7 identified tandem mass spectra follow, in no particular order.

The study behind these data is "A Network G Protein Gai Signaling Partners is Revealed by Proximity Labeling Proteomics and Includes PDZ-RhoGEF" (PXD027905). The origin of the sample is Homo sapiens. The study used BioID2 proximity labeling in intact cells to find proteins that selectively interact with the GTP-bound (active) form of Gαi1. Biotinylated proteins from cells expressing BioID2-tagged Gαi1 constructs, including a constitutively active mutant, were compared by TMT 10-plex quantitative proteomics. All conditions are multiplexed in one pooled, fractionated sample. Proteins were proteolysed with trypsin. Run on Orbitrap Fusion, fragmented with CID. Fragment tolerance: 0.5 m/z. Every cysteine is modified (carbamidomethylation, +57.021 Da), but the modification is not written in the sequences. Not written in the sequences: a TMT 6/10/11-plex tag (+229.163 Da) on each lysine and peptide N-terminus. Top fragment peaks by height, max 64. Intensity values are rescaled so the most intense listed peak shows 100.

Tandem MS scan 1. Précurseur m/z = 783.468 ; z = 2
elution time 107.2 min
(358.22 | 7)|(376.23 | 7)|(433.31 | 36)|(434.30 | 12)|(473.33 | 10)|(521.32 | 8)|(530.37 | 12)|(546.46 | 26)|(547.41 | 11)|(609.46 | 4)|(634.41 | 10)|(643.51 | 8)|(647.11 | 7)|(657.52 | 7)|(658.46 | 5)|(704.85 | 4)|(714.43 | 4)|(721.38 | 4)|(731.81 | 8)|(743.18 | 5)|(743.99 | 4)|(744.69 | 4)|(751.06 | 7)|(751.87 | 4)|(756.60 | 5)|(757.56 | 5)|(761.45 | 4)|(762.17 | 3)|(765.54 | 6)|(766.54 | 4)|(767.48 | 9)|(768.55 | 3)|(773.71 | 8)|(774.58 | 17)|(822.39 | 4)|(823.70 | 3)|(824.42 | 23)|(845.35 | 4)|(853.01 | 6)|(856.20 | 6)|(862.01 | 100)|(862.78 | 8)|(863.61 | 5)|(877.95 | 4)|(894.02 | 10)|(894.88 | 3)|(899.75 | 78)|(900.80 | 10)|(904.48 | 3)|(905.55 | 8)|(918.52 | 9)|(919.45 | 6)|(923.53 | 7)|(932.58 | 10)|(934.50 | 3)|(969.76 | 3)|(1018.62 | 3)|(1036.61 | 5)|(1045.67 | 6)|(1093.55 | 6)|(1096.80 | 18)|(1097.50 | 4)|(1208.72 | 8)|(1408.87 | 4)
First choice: QYLSTTLGPK - firm, 99%
Elemental formula: C66[13C]8H122N14[15N]2O20
Bonds covered: 9 of 9
Fragment assignments:
(358.22 | 7) "b1"|(376.23 | 7) "y1"|(433.31 | 36) "n/a"|(434.30 | 12) "n/a"|(473.33 | 10) "y2"|(521.32 | 8) "b2"|(530.37 | 12) "y3"|(546.46 | 26) "n/a"|(547.41 | 11) "n/a"|(609.46 | 4) "n/a"|(634.41 | 10) "b3"|(643.51 | 8) "y4"|(647.11 | 7) "n/a"|(657.52 | 7) "n/a"|(658.46 | 5) "n/a"|(704.85 | 4) "n/a"|(714.43 | 4) "n/a"|(721.38 | 4) "b4"|(731.81 | 8) "n/a"|(743.18 | 5) "n/a"|(743.99 | 4) "n/a"|(744.69 | 4) "n/a"|(751.06 | 7) "n/a"|(751.87 | 4) "n/a"|(756.60 | 5) "n/a"|(757.56 | 5) "n/a"|(761.45 | 4) "n/a"|(762.17 | 3) "n/a"|(765.54 | 6) "n/a"|(766.54 | 4) "n/a"|(767.48 | 9) "n/a"|(768.55 | 3) "n/a"|(773.71 | 8) "n/a"|(774.58 | 17) "precursor-H2O++"|(822.39 | 4) "b5"|(823.70 | 3) "n/a"|(824.42 | 23) "n/a"|(845.35 | 4) "n/a"|(853.01 | 6) "n/a"|(856.20 | 6) "n/a"|(862.01 | 100) "n/a"|(862.78 | 8) "n/a"|(863.61 | 5) "n/a"|(877.95 | 4) "n/a"|(894.02 | 10) "n/a"|(894.88 | 3) "n/a"|(899.75 | 78) "n/a"|(900.80 | 10) "n/a"|(904.48 | 3) "n/a"|(905.55 | 8) "b6-H2O"|(918.52 | 9) "n/a"|(919.45 | 6) "n/a"|(923.53 | 7) "b6"|(932.58 | 10) "y7"|(934.50 | 3) "n/a"|(969.76 | 3) "n/a"|(1018.62 | 3) "b7-H2O"|(1036.61 | 5) "b7"|(1045.67 | 6) "y8"|(1093.55 | 6) "b8"|(1096.80 | 18) "n/a"|(1097.50 | 4) "n/a"|(1208.72 | 8) "y9"|(1408.87 | 4) "n/a"

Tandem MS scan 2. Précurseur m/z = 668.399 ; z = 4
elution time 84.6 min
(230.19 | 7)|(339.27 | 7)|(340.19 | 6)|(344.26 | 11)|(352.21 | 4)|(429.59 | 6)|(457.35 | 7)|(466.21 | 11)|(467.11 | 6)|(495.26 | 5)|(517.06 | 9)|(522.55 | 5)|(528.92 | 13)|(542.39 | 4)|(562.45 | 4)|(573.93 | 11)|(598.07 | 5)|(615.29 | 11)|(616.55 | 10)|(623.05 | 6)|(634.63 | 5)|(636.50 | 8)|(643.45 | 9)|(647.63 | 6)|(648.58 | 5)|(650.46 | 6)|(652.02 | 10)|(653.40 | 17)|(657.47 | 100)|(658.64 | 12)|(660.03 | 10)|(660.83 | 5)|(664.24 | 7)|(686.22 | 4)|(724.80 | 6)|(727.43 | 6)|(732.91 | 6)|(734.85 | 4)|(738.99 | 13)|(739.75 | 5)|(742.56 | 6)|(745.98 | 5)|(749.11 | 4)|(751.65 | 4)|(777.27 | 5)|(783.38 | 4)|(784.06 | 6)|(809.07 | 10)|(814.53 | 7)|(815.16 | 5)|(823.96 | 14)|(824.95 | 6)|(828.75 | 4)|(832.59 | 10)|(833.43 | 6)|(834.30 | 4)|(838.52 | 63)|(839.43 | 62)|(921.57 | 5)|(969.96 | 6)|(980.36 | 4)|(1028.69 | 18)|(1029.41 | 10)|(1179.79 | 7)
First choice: NLGTPTSSTPRPSITPTKK - good, 95%
Elemental formula: C109[13C]12H207N28[15N]3O35
Bonds covered: 6 of 18
Fragment assignments:
(230.19 | 7) "n/a"|(339.27 | 7) "n/a"|(340.19 | 6) "n/a"|(344.26 | 11) "b1"|(352.21 | 4) "n/a"|(429.59 | 6) "n/a"|(457.35 | 7) "b2"|(466.21 | 11) "y4++"|(467.11 | 6) "n/a"|(495.26 | 5) "n/a"|(517.06 | 9) "y5++"|(522.55 | 5) "n/a"|(528.92 | 13) "n/a"|(542.39 | 4) "n/a"|(562.45 | 4) "n/a"|(573.93 | 11) "n/a"|(598.07 | 5) "n/a"|(615.29 | 11) "b4"|(616.55 | 10) "n/a"|(623.05 | 6) "n/a"|(634.63 | 5) "n/a"|(636.50 | 8) "n/a"|(643.45 | 9) "n/a"|(647.63 | 6) "n/a"|(648.58 | 5) "n/a"|(650.46 | 6) "n/a"|(652.02 | 10) "n/a"|(653.40 | 17) "n/a"|(657.47 | 100) "n/a"|(658.64 | 12) "n/a"|(660.03 | 10) "n/a"|(660.83 | 5) "n/a"|(664.24 | 7) "n/a"|(686.22 | 4) "n/a"|(724.80 | 6) "n/a"|(727.43 | 6) "n/a"|(732.91 | 6) "n/a"|(734.85 | 4) "n/a"|(738.99 | 13) "y17+++"|(739.75 | 5) "n/a"|(742.56 | 6) "n/a"|(745.98 | 5) "n/a"|(749.11 | 4) "n/a"|(751.65 | 4) "n/a"|(777.27 | 5) "n/a"|(783.38 | 4) "n/a"|(784.06 | 6) "n/a"|(809.07 | 10) "n/a"|(814.53 | 7) "n/a"|(815.16 | 5) "n/a"|(823.96 | 14) "n/a"|(824.95 | 6) "n/a"|(828.75 | 4) "n/a"|(832.59 | 10) "n/a"|(833.43 | 6) "n/a"|(834.30 | 4) "n/a"|(838.52 | 63) "n/a"|(839.43 | 62) "n/a"|(921.57 | 5) "n/a"|(969.96 | 6) "n/a"|(980.36 | 4) "y14++"|(1028.69 | 18) "y15++"|(1029.41 | 10) "n/a"|(1179.79 | 7) "n/a"

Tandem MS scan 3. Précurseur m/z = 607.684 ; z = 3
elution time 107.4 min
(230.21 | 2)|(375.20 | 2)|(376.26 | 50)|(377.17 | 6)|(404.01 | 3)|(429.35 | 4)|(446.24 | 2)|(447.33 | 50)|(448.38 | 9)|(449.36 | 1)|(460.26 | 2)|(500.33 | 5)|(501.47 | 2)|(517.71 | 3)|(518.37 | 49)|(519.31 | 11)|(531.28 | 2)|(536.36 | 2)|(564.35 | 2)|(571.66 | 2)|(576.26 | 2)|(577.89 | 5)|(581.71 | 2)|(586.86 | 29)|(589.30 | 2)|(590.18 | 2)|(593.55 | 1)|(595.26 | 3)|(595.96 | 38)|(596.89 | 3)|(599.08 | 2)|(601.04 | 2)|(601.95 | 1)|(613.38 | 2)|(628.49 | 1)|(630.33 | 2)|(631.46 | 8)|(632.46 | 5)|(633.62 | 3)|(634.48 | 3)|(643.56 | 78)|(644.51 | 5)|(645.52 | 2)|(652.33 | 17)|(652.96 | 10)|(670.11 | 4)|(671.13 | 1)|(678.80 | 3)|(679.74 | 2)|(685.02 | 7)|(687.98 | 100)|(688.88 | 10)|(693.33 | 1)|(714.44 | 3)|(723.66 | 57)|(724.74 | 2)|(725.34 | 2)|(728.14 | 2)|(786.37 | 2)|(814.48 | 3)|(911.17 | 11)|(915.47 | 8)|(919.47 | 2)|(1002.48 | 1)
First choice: LDSSPSVSSTLAAK - firm, 99%
Elemental formula: C73[13C]8H139N17[15N]2O27
Bonds covered: 5 of 13
Fragment assignments:
(230.21 | 2) "n/a"|(375.20 | 2) "n/a"|(376.26 | 50) "y1"|(377.17 | 6) "y1 isotope"|(404.01 | 3) "n/a"|(429.35 | 4) "y2-H2O"|(446.24 | 2) "n/a"|(447.33 | 50) "y2"|(448.38 | 9) "y2 isotope"|(449.36 | 1) "n/a"|(460.26 | 2) "n/a"|(500.33 | 5) "y3-H2O"|(501.47 | 2) "y3-H2O isotope"|(517.71 | 3) "n/a"|(518.37 | 49) "y3"|(519.31 | 11) "y3 isotope"|(531.28 | 2) "n/a"|(536.36 | 2) "b9-H2O++"|(564.35 | 2) "n/a"|(571.66 | 2) "n/a"|(576.26 | 2) "n/a"|(577.89 | 5) "n/a"|(581.71 | 2) "n/a"|(586.86 | 29) "n/a"|(589.30 | 2) "n/a"|(590.18 | 2) "n/a"|(593.55 | 1) "n/a"|(595.26 | 3) "n/a"|(595.96 | 38) "n/a"|(596.89 | 3) "n/a"|(599.08 | 2) "n/a"|(601.04 | 2) "n/a"|(601.95 | 1) "n/a"|(613.38 | 2) "n/a"|(628.49 | 1) "n/a"|(630.33 | 2) "n/a"|(631.46 | 8) "y4"|(632.46 | 5) "n/a"|(633.62 | 3) "n/a"|(634.48 | 3) "n/a"|(643.56 | 78) "b11-H2O++"|(644.51 | 5) "n/a"|(645.52 | 2) "n/a"|(652.33 | 17) "b11++"|(652.96 | 10) "n/a"|(670.11 | 4) "n/a"|(671.13 | 1) "n/a"|(678.80 | 3) "n/a"|(679.74 | 2) "n/a"|(685.02 | 7) "n/a"|(687.98 | 100) "b12++"|(688.88 | 10) "n/a"|(693.33 | 1) "n/a"|(714.44 | 3) "n/a"|(723.66 | 57) "b13++"|(724.74 | 2) "n/a"|(725.34 | 2) "n/a"|(728.14 | 2) "n/a"|(786.37 | 2) "n/a"|(814.48 | 3) "n/a"|(911.17 | 11) "n/a"|(915.47 | 8) "b7"|(919.47 | 2) "n/a"|(1002.48 | 1) "n/a"

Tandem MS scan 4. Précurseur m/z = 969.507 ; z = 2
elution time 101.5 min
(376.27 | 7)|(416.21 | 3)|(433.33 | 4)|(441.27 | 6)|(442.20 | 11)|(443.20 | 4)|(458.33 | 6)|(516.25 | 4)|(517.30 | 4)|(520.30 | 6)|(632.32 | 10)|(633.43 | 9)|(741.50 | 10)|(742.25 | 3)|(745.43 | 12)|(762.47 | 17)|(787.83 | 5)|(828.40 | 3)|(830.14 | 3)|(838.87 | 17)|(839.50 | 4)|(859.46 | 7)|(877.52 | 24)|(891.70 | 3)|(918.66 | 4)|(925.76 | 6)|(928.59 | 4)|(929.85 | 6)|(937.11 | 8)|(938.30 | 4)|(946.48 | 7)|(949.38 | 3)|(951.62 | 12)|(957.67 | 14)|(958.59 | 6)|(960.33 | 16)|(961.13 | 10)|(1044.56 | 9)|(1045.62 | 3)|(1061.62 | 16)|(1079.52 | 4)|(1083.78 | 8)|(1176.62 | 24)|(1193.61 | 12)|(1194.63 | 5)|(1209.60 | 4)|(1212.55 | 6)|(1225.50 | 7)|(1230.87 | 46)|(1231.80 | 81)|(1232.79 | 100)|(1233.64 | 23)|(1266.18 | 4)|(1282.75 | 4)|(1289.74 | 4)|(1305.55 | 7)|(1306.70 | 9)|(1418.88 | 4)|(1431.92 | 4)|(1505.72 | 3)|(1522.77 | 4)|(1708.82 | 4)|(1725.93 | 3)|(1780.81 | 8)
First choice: SVSEINSDDELSGK - firm, 99%
Elemental formula: C75[13C]8H138N18[15N]2O32
Bonds covered: 11 of 13
Fragment assignments:
(376.27 | 7) "y1"|(416.21 | 3) "n/a"|(433.33 | 4) "y2"|(441.27 | 6) "n/a"|(442.20 | 11) "n/a"|(443.20 | 4) "n/a"|(458.33 | 6) "n/a"|(516.25 | 4) "n/a"|(517.30 | 4) "n/a"|(520.30 | 6) "y3"|(632.32 | 10) "b4"|(633.43 | 9) "y4"|(741.50 | 10) "n/a"|(742.25 | 3) "n/a"|(745.43 | 12) "b5"|(762.47 | 17) "y5"|(787.83 | 5) "n/a"|(828.40 | 3) "n/a"|(830.14 | 3) "n/a"|(838.87 | 17) "n/a"|(839.50 | 4) "n/a"|(859.46 | 7) "n/a"|(877.52 | 24) "y6"|(891.70 | 3) "n/a"|(918.66 | 4) "n/a"|(925.76 | 6) "n/a"|(928.59 | 4) "b7-H2O"|(929.85 | 6) "n/a"|(937.11 | 8) "n/a"|(938.30 | 4) "n/a"|(946.48 | 7) "b7"|(949.38 | 3) "n/a"|(951.62 | 12) "n/a"|(957.67 | 14) "n/a"|(958.59 | 6) "n/a"|(960.33 | 16) "precursor-H2O++"|(961.13 | 10) "n/a"|(1044.56 | 9) "b8-NH3"|(1045.62 | 3) "b8-NH3 isotope"|(1061.62 | 16) "b8"|(1079.52 | 4) "y8"|(1083.78 | 8) "n/a"|(1176.62 | 24) "b9"|(1193.61 | 12) "y9"|(1194.63 | 5) "y9 isotope"|(1209.60 | 4) "n/a"|(1212.55 | 6) "n/a"|(1225.50 | 7) "n/a"|(1230.87 | 46) "n/a"|(1231.80 | 81) "n/a"|(1232.79 | 100) "n/a"|(1233.64 | 23) "n/a"|(1266.18 | 4) "n/a"|(1282.75 | 4) "n/a"|(1289.74 | 4) "y10-NH3"|(1305.55 | 7) "b10"|(1306.70 | 9) "y10"|(1418.88 | 4) "n/a"|(1431.92 | 4) "n/a"|(1505.72 | 3) "n/a"|(1522.77 | 4) "y12"|(1708.82 | 4) "n/a"|(1725.93 | 3) "n/a"|(1780.81 | 8) "n/a"

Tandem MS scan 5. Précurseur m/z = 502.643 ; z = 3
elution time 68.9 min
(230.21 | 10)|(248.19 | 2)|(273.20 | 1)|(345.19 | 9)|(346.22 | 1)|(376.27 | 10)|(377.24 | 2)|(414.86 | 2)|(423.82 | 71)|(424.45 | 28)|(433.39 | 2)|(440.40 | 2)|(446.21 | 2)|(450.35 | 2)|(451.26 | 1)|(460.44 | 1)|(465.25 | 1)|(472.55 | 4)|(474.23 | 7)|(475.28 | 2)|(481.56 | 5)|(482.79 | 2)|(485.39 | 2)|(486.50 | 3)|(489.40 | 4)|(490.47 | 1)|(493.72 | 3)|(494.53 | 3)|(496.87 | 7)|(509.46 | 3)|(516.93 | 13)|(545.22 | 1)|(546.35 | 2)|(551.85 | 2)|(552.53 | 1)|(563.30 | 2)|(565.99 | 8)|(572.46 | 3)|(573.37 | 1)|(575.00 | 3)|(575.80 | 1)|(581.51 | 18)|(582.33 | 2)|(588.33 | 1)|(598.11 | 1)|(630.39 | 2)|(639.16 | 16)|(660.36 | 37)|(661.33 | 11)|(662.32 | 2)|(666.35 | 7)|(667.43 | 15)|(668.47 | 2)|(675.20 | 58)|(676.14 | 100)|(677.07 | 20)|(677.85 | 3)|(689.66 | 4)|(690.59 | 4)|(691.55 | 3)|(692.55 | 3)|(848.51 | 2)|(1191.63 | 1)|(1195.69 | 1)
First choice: DEEGKLK - good, 85%; or DEEGKIK - speculative, 5%
Elemental formula: C58[13C]12H119N12[15N]3O20
Bonds covered: 5 of 6
Fragment assignments under the best match:
(230.21 | 10) "n/a"|(248.19 | 2) "n/a"|(273.20 | 1) "n/a"|(345.19 | 9) "b1"|(346.22 | 1) "n/a"|(376.27 | 10) "y1"|(377.24 | 2) "y1 isotope"|(414.86 | 2) "n/a"|(423.82 | 71) "y3++"|(424.45 | 28) "n/a"|(433.39 | 2) "n/a"|(440.40 | 2) "n/a"|(446.21 | 2) "n/a"|(450.35 | 2) "n/a"|(451.26 | 1) "n/a"|(460.44 | 1) "n/a"|(465.25 | 1) "n/a"|(472.55 | 4) "n/a"|(474.23 | 7) "b2"|(475.28 | 2) "b2 isotope"|(481.56 | 5) "n/a"|(482.79 | 2) "n/a"|(485.39 | 2) "n/a"|(486.50 | 3) "n/a"|(489.40 | 4) "y2"|(490.47 | 1) "y2 isotope"|(493.72 | 3) "n/a"|(494.53 | 3) "n/a"|(496.87 | 7) "n/a"|(509.46 | 3) "b5++"|(516.93 | 13) "y5++"|(545.22 | 1) "n/a"|(546.35 | 2) "n/a"|(551.85 | 2) "n/a"|(552.53 | 1) "n/a"|(563.30 | 2) "n/a"|(565.99 | 8) "b6++"|(572.46 | 3) "y6-H2O++"|(573.37 | 1) "n/a"|(575.00 | 3) "n/a"|(575.80 | 1) "n/a"|(581.51 | 18) "y6++"|(582.33 | 2) "n/a"|(588.33 | 1) "n/a"|(598.11 | 1) "n/a"|(630.39 | 2) "n/a"|(639.16 | 16) "n/a"|(660.36 | 37) "b4"|(661.33 | 11) "b4 isotope"|(662.32 | 2) "n/a"|(666.35 | 7) "n/a"|(667.43 | 15) "n/a"|(668.47 | 2) "n/a"|(675.20 | 58) "n/a"|(676.14 | 100) "n/a"|(677.07 | 20) "n/a"|(677.85 | 3) "n/a"|(689.66 | 4) "n/a"|(690.59 | 4) "n/a"|(691.55 | 3) "n/a"|(692.55 | 3) "n/a"|(848.51 | 2) "n/a"|(1191.63 | 1) "n/a"|(1195.69 | 1) "n/a"

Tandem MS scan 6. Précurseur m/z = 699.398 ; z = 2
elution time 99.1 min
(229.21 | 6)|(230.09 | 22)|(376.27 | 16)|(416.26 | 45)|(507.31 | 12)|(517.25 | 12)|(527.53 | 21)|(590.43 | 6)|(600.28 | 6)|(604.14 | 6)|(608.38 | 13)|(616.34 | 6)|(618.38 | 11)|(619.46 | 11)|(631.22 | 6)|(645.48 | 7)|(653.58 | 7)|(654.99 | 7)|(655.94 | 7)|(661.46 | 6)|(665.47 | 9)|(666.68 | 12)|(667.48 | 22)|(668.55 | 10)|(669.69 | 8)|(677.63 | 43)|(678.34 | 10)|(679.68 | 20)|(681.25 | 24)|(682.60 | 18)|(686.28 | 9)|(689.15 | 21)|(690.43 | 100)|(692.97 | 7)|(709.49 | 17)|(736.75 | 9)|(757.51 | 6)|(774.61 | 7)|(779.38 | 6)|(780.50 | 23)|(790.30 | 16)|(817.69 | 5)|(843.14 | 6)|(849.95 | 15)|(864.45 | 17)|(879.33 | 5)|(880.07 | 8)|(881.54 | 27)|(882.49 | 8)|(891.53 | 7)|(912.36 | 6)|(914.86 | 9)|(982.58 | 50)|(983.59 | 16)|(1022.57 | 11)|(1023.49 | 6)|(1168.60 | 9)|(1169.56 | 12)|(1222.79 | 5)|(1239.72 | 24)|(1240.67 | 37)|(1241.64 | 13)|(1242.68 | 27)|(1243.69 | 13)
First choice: WTTATTMK - firm, 99%
Elemental formula: C57[13C]8H106N12[15N]2O17S
Bonds covered: 7 of 7
Fragment assignments:
(229.21 | 6) "n/a"|(230.09 | 22) "n/a"|(376.27 | 16) "y1"|(416.26 | 45) "b1"|(507.31 | 12) "y2"|(517.25 | 12) "b2"|(527.53 | 21) "n/a"|(590.43 | 6) "n/a"|(600.28 | 6) "b3-H2O"|(604.14 | 6) "n/a"|(608.38 | 13) "y3"|(616.34 | 6) "n/a"|(618.38 | 11) "b3"|(619.46 | 11) "n/a"|(631.22 | 6) "n/a"|(645.48 | 7) "n/a"|(653.58 | 7) "n/a"|(654.99 | 7) "n/a"|(655.94 | 7) "n/a"|(661.46 | 6) "a4"|(665.47 | 9) "n/a"|(666.68 | 12) "n/a"|(667.48 | 22) "n/a"|(668.55 | 10) "n/a"|(669.69 | 8) "n/a"|(677.63 | 43) "n/a"|(678.34 | 10) "n/a"|(679.68 | 20) "n/a"|(681.25 | 24) "n/a"|(682.60 | 18) "n/a"|(686.28 | 9) "n/a"|(689.15 | 21) "n/a"|(690.43 | 100) "precursor-H2O++"|(692.97 | 7) "n/a"|(709.49 | 17) "y4"|(736.75 | 9) "n/a"|(757.51 | 6) "n/a"|(774.61 | 7) "n/a"|(779.38 | 6) "n/a"|(780.50 | 23) "y5"|(790.30 | 16) "b5"|(817.69 | 5) "n/a"|(843.14 | 6) "n/a"|(849.95 | 15) "n/a"|(864.45 | 17) "y6-NH3"|(879.33 | 5) "n/a"|(880.07 | 8) "n/a"|(881.54 | 27) "y6"|(882.49 | 8) "y6 isotope"|(891.53 | 7) "b6"|(912.36 | 6) "n/a"|(914.86 | 9) "n/a"|(982.58 | 50) "y7"|(983.59 | 16) "y7 isotope"|(1022.57 | 11) "b7"|(1023.49 | 6) "b7 isotope"|(1168.60 | 9) "n/a"|(1169.56 | 12) "n/a"|(1222.79 | 5) "n/a"|(1239.72 | 24) "n/a"|(1240.67 | 37) "n/a"|(1241.64 | 13) "n/a"|(1242.68 | 27) "n/a"|(1243.69 | 13) "n/a"

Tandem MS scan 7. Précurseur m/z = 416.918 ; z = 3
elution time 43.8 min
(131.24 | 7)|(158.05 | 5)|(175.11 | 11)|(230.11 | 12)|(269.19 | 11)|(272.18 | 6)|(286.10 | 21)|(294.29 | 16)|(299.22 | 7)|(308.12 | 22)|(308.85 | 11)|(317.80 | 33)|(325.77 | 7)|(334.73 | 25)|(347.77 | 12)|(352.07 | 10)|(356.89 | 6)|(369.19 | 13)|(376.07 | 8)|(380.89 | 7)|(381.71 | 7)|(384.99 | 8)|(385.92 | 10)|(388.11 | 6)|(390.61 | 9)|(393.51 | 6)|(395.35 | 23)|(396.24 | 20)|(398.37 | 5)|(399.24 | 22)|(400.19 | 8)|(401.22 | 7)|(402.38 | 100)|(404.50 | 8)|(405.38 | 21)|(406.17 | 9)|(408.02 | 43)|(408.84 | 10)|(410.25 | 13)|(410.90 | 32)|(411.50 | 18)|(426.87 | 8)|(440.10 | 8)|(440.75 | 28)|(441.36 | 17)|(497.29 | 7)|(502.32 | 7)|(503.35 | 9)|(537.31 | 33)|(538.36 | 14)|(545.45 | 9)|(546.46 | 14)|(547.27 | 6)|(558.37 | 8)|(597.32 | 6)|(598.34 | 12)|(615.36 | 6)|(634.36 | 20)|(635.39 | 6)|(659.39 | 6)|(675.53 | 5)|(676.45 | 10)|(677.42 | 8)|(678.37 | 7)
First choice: RGATPPAPPR - firm, 99%
Elemental formula: C52[13C]4H94N17[15N]O14
Bonds covered: 6 of 9
Fragment assignments:
(131.24 | 7) "n/a"|(158.05 | 5) "y1-NH3"|(175.11 | 11) "y1"|(230.11 | 12) "n/a"|(269.19 | 11) "y5++"|(272.18 | 6) "y2"|(286.10 | 21) "n/a"|(294.29 | 16) "n/a"|(299.22 | 7) "n/a"|(308.12 | 22) "n/a"|(308.85 | 11) "n/a"|(317.80 | 33) "y6++"|(325.77 | 7) "n/a"|(334.73 | 25) "n/a"|(347.77 | 12) "n/a"|(352.07 | 10) "n/a"|(356.89 | 6) "b5++"|(369.19 | 13) "y3"|(376.07 | 8) "n/a"|(380.89 | 7) "n/a"|(381.71 | 7) "n/a"|(384.99 | 8) "n/a"|(385.92 | 10) "n/a"|(388.11 | 6) "n/a"|(390.61 | 9) "n/a"|(393.51 | 6) "n/a"|(395.35 | 23) "n/a"|(396.24 | 20) "n/a"|(398.37 | 5) "n/a"|(399.24 | 22) "n/a"|(400.19 | 8) "n/a"|(401.22 | 7) "n/a"|(402.38 | 100) "n/a"|(404.50 | 8) "n/a"|(405.38 | 21) "b6++"|(406.17 | 9) "n/a"|(408.02 | 43) "n/a"|(408.84 | 10) "n/a"|(410.25 | 13) "n/a"|(410.90 | 32) "precursor-H2O+++"|(411.50 | 18) "n/a"|(426.87 | 8) "n/a"|(440.10 | 8) "n/a"|(440.75 | 28) "b7++"|(441.36 | 17) "n/a"|(497.29 | 7) "b3-NH3"|(502.32 | 7) "n/a"|(503.35 | 9) "n/a"|(537.31 | 33) "y5"|(538.36 | 14) "y5 isotope"|(545.45 | 9) "n/a"|(546.46 | 14) "n/a"|(547.27 | 6) "n/a"|(558.37 | 8) "n/a"|(597.32 | 6) "b4-H2O"|(598.34 | 12) "b4-NH3"|(615.36 | 6) "b4"|(634.36 | 20) "y6"|(635.39 | 6) "y6 isotope"|(659.39 | 6) "n/a"|(675.53 | 5) "n/a"|(676.45 | 10) "n/a"|(677.42 | 8) "n/a"|(678.37 | 7) "n/a"